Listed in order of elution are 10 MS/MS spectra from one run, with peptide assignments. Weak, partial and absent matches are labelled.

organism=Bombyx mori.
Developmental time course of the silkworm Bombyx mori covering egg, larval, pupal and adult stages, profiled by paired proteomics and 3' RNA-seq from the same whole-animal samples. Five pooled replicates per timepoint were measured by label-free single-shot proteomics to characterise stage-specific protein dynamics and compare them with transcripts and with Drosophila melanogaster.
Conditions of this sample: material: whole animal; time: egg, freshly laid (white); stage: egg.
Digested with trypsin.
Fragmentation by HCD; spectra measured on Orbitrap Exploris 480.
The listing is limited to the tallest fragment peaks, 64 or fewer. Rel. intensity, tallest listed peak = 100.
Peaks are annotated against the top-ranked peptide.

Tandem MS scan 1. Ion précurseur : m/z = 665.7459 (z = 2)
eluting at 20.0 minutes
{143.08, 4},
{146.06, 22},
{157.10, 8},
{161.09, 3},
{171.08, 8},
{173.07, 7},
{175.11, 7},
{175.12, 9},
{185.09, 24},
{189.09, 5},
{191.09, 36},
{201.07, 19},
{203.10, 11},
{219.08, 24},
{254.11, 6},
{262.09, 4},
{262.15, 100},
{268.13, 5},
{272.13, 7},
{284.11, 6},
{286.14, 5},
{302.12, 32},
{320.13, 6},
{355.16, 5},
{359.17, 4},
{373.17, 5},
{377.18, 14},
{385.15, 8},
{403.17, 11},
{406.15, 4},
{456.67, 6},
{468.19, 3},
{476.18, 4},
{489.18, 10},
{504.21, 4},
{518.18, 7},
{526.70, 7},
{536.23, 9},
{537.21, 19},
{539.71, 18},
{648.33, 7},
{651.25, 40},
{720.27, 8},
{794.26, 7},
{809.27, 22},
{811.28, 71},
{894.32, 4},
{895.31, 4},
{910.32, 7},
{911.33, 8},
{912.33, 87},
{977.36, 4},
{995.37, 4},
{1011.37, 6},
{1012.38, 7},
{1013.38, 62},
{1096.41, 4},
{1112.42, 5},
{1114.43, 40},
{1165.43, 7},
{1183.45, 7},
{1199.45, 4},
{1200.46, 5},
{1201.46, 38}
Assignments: none
Ranking: unidentified

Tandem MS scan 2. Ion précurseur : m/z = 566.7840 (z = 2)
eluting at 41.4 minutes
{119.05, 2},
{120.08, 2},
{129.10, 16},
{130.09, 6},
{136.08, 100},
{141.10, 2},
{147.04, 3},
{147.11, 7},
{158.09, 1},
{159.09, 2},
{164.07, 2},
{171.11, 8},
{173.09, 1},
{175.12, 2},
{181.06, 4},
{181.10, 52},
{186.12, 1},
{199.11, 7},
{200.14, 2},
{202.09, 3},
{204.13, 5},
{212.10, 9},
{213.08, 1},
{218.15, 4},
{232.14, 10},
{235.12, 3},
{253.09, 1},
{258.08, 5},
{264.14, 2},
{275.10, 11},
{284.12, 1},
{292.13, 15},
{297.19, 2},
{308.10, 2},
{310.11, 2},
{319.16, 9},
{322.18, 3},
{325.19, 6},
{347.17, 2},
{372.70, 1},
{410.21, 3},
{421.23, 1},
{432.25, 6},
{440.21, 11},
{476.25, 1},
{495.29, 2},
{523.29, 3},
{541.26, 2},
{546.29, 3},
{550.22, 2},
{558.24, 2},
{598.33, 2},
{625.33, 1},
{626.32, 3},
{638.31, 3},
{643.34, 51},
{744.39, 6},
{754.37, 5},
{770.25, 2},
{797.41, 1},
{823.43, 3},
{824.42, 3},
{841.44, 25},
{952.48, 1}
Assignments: 147.11 y1; 319.16 y2; 432.25 y3; 546.29 y4; 643.34 y5; 322.18 y5^2; 744.39 y6; 372.70 y6^2; 841.44 y7; 421.23 y7^2; 292.13 b2; 129.10 y1-H2O; 130.09 y1-NH3; 625.33 y5-H2O; 626.32 y5-NH3; 823.43 y7-H2O; 824.42 y7-NH3; 952.48 y8-NH3; 476.25 y8-H2O^2; 275.10 b2-NH3; 264.14 a2; 171.11 int(PT-CO); 181.10 int(PT-H2O); 199.11 int(PT); 212.10 int(PN); 325.19 int(PNI); 410.21 int(PTPN); 523.29 int(PTPNI); 136.08 Imm-Y
Ranking:
  YQPTPNID(+57.02)K, moderate, 75%

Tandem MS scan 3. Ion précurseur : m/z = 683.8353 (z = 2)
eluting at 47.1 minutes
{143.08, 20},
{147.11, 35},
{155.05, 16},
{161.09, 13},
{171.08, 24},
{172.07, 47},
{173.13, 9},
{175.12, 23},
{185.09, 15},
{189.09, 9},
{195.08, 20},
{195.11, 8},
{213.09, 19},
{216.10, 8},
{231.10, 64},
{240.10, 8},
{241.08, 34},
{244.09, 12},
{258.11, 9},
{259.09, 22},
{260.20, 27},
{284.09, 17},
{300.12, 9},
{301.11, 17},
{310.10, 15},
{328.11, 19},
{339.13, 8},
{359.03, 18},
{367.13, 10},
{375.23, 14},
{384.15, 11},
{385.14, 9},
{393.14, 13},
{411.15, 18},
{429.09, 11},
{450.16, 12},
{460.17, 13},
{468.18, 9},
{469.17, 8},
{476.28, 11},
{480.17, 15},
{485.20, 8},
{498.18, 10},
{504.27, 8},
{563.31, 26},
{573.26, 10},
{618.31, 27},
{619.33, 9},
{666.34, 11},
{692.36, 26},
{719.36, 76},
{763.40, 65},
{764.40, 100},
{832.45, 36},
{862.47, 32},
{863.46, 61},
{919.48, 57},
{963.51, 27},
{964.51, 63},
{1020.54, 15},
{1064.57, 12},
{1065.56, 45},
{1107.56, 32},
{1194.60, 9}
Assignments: 175.12 y1; 476.28 y4; 563.31 y5; 692.36 y6; 763.40 y7; 862.47 y8; 963.51 y9; 1064.57 y10; 172.07 b2; 301.11 b3; 155.05 b2-NH3; 284.09 b3-NH3; 384.15 b4-H2O; 385.14 b4-NH3; 485.20 b5-H2O; 764.40 y7 13C; 863.46 y8 13C; 964.51 y9 13C; 1065.56 y10 13C
Ranking:
  GNETTVAESSLTR selected as M+2, strong, 90%
Mods: none | Share of listed intensity explained: 42% | Residues the ladder does not order: G1-N2, S10-T12

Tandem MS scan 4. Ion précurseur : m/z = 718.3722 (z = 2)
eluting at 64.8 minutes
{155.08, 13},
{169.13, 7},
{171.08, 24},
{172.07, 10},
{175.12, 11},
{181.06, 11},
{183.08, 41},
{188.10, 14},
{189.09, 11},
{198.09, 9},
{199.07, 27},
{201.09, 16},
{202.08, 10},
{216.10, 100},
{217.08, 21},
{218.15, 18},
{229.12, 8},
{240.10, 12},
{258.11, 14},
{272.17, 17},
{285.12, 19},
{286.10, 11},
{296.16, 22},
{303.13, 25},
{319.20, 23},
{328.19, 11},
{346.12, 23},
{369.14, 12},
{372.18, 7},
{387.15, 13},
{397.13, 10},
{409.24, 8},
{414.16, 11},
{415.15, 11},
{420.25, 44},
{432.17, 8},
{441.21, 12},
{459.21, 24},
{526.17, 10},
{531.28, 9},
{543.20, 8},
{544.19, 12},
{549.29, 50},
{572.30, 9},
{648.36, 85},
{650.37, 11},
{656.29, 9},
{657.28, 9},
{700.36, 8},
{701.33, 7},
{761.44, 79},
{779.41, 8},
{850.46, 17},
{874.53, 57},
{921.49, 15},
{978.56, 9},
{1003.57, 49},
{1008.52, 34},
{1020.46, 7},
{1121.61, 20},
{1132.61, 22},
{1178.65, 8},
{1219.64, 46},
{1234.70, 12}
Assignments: 218.15 y2; 319.20 y3; 420.25 y4; 549.29 y5; 648.36 y6; 761.44 y7; 874.53 y8; 1003.57 y9; 1132.61 y10; 1219.64 y11; 216.10 b2; 303.13 b3; 432.17 b4; 531.28 y5-H2O; 198.09 b2-H2O; 199.07 b2-NH3; 285.12 b3-H2O; 286.10 b3-NH3; 414.16 b4-H2O; 415.15 b4-NH3; 544.19 b5-NH3; 656.29 b6-H2O; 657.28 b6-NH3; 188.10 a2; 189.09 int(SE-CO); 202.08 int(NS); 217.08 int(SE); 229.12 int(VE); 346.12 int(SEE); 372.18 int(EEL)
Ranking:
  TNSEELIVETTAK selected as M+1, very strong, 99%
Mods: none | Share of listed intensity explained: 64% | Residues the ladder does not order: T1-N2, A12-K13

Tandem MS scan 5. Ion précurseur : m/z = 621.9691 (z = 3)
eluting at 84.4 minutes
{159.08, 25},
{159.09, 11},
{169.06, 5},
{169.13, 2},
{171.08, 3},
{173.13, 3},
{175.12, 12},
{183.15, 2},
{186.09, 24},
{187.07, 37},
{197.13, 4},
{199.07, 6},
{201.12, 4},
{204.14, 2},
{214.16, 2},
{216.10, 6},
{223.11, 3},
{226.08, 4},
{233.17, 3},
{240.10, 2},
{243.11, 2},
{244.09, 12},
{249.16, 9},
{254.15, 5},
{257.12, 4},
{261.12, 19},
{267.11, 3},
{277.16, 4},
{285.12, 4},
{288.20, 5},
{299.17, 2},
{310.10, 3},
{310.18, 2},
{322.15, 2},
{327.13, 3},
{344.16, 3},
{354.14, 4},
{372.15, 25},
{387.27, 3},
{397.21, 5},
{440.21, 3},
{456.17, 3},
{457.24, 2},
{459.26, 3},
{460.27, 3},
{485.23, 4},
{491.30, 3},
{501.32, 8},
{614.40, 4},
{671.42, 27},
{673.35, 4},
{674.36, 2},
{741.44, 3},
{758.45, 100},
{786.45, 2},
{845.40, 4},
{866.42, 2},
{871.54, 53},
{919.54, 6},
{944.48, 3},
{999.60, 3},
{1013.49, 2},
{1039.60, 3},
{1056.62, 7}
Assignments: none
Ranking: no confident match

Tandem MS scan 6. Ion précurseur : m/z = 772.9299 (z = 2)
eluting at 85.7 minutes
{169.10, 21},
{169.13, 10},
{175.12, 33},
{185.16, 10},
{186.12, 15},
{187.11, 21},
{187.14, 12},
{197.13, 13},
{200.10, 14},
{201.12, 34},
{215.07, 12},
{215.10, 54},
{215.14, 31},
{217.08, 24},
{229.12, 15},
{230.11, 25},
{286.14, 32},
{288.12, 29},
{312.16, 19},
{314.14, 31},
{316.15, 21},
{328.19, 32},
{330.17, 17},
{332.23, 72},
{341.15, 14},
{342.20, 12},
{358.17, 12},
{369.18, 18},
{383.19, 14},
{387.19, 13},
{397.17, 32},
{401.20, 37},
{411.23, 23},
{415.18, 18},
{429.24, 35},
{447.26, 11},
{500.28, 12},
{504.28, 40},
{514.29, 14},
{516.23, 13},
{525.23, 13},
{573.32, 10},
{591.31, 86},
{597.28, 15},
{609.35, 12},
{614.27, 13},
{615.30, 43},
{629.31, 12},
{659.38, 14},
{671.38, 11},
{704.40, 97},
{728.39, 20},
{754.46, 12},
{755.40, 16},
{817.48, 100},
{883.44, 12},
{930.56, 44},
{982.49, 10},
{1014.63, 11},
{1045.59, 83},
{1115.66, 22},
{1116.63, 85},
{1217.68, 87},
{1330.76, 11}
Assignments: 332.23 y2; 447.26 y3; 504.28 y4; 591.31 y5; 704.40 y6; 817.48 y7; 930.56 y8; 1045.59 y9; 1116.63 y10; 1217.68 y11; 609.35 y11^2; 1330.76 y12; 215.10 b2; 328.19 b3; 429.24 b4; 500.28 b5; 615.30 b6; 728.39 b7; 186.12 y1-H2O; 514.29 y9-H2O^2; 411.23 b4-H2O; 187.11 a2; 187.14 int(IT-CO); 197.13 int(IT-H2O); 201.12 int(LS); 215.14 int(IT); 229.12 int(DI); 288.12 int(TAD); 312.16 int(DIT-H2O); 330.17 int(DIT); 342.20 int(DII); 401.20 int(DITA)
Ranking:
  VDITADIILSGDKK(+57.02), moderate, 70%

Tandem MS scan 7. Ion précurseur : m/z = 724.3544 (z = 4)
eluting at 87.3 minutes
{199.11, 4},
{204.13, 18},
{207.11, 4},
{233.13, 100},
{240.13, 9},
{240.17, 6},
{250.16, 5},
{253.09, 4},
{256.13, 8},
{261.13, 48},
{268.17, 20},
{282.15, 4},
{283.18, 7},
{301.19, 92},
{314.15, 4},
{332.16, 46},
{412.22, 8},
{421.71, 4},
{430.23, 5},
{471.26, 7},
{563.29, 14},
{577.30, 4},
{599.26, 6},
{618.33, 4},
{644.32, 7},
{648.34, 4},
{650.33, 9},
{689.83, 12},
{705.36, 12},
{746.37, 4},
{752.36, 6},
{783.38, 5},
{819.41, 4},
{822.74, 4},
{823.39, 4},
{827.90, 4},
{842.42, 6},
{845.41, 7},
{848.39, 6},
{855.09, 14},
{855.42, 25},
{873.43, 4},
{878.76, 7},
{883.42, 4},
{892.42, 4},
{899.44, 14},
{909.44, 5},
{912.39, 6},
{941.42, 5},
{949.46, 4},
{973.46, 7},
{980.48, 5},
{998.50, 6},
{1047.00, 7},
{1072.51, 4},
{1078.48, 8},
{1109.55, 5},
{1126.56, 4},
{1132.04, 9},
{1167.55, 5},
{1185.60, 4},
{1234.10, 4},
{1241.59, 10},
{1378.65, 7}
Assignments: 204.13 y2; 301.19 y3; 430.23 y4; 577.30 y5; 648.34 y6; 705.36 y7; 842.42 y8; 421.71 y8^2; 899.44 y9; 998.50 y10; 1126.56 y11; 1241.59 y12; 1378.65 y13; 689.83 y13^2; 746.37 y14^2; 827.90 y15^2; 973.46 y17^2; 1047.00 y18^2; 822.74 y21^3; 878.76 y23^3; 261.13 b2; 332.16 b3; 283.18 y3-H2O; 412.22 y4-H2O; 1109.55 y11-NH3; 883.42 y16-NH3^2; 268.17 b3-CH4SO; 314.15 b3-H2O; 233.13 a2; 199.11 int(PT); 253.09 int(HD); 471.26 int(PTSK(+57.02)); 618.33 int(PTSK(+57.02)F)
Ranking:
  M(+15.99)IAPTSK(+57.02)FYQYIHDQVGHGAFEPGK, moderate, 70%

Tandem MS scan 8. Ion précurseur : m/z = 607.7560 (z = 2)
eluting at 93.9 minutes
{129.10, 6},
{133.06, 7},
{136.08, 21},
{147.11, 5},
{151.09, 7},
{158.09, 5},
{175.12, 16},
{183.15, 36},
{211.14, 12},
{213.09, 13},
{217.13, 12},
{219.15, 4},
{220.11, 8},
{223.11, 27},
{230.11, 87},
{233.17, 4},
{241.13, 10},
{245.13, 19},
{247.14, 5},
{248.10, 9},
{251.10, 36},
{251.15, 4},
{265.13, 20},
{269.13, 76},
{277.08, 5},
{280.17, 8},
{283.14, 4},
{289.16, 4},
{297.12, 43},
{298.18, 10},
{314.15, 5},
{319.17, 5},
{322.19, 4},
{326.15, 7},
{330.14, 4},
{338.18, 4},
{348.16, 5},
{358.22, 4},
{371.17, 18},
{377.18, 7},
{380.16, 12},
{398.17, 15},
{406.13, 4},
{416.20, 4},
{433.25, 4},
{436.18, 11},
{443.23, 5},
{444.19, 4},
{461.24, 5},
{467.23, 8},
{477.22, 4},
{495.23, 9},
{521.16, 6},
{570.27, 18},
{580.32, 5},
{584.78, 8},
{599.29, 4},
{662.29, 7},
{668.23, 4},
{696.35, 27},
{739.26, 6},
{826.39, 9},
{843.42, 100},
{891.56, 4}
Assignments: 133.06 y1; 230.11 y2; 377.18 y3; 277.08 b2; 406.13 b3; 521.16 b4; 668.23 b5; 739.26 b6; 213.09 y2-NH3
Ranking:
  M(+15.99)EEDFAVFPN, very strong, 99%
Mods: oxidation on M1 | Share of listed intensity explained: 16% | Termini: one end was not made by the enzyme | Residues the ladder does not order: M1-E2

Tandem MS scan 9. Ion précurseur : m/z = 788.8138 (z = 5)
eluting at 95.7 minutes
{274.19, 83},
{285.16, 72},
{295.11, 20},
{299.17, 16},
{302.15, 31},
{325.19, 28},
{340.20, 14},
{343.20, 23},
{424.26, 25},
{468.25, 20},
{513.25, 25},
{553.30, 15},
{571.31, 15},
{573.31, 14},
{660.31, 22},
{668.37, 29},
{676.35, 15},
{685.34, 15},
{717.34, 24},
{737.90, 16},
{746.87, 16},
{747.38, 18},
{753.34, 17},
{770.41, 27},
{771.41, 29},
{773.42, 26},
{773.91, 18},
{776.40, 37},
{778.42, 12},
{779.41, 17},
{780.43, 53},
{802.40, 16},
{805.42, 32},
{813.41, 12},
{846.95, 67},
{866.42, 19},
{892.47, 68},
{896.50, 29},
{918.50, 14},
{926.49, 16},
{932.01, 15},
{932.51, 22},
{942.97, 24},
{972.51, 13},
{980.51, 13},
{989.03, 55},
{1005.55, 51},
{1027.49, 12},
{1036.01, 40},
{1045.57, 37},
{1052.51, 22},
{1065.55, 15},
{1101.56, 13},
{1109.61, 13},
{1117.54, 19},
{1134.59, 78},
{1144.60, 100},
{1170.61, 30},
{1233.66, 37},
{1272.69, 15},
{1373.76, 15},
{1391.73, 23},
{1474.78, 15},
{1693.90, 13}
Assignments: 468.25 y4; 668.37 y6; 805.42 y7; 918.50 y8; 1144.60 y10; 1272.69 y11; 1373.76 y12; 1474.78 y13; 737.90 y13^2; 773.42 y14^2; 846.95 y15^2; 896.50 y16^2; 932.01 y17^2; 989.03 y18^2; 1045.57 y19^2; 1109.61 y20^2; 285.16 b3; 676.35 b6; 747.38 b7; 980.51 y18-NH3^2; 972.51 b19-NH3^2; 299.17 int(INA); 302.15 int(GML); 932.51 y17^2 13C
Ranking:
  VQGMLFAGTKSATQGNQQINAVFATTKPEIHSLSFSK selected as M+3, strong, 90%
Mods: none | Share of listed intensity explained: 40% | Residues the ladder does not order: V1-G3, M4-F6, G8-Q17, P28-E29, S32-L33, S34-K37

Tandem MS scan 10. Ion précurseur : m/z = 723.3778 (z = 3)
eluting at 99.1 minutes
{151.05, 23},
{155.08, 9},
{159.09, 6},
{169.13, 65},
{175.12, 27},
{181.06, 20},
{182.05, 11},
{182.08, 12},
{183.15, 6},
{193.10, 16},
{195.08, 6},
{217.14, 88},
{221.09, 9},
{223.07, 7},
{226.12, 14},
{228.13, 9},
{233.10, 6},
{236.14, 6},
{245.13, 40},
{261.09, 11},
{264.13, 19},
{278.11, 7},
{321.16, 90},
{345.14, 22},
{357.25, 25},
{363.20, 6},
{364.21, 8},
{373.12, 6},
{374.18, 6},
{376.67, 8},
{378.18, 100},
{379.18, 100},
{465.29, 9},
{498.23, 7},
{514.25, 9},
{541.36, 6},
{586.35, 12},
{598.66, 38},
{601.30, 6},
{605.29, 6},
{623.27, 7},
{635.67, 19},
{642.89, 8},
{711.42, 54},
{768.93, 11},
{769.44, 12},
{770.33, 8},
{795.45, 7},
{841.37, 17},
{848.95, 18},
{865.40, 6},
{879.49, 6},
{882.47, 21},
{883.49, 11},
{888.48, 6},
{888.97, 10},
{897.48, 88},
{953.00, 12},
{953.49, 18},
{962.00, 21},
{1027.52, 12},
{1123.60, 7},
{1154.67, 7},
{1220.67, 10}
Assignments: 175.12 y1; 541.36 y4; 465.29 y7^2; 586.35 y9^2; 642.89 y10^2; 711.42 y11^2; 768.93 y12^2; 848.95 y13^2; 897.48 y14^2; 598.66 y14^3; 962.00 y15^2; 1027.52 y16^2; 245.13 b2; 374.18 b3; 1154.67 y9-NH3; 888.48 y14-H2O^2; 888.97 y14-NH3^2; 953.00 y15-H2O^2; 953.49 y15-NH3^2; 217.14 a2; 373.12 int(PC(+57.02)D); 623.27 int(PC(+57.02)DHI); 769.44 y12^2 13C
Ranking:
  LMEPC(+57.02)DHILEIQFPLRR selected as M+1, very strong, 99%
Mods: carbamidomethylation on C5 | Share of listed intensity explained: 40% | Residues the ladder does not order: L9-E10, I11-F13, P14-R16